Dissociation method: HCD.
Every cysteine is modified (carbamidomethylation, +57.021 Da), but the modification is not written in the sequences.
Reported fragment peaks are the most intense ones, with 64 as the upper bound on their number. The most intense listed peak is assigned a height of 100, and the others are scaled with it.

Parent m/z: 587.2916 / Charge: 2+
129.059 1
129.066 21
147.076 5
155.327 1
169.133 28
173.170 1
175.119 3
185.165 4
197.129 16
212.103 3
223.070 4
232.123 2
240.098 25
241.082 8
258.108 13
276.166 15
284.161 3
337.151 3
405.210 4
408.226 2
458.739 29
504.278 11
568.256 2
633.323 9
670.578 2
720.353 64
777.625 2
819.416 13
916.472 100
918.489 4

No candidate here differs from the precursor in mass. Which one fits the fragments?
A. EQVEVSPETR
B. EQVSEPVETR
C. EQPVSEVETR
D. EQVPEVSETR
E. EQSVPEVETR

Answer: C

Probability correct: 0.99
Explained peaks:
916.472: y8
720.353: y6
458.739: y8++
169.133: PV-CO internal
240.098: b2-H2O
197.129: PV internal
276.166: y2
819.416: y7
258.108: b2
504.278: y4
633.323: y5
241.082: b2-NH3
405.210: y3
284.161: PVS internal
175.119: y1
337.151: b3-H2O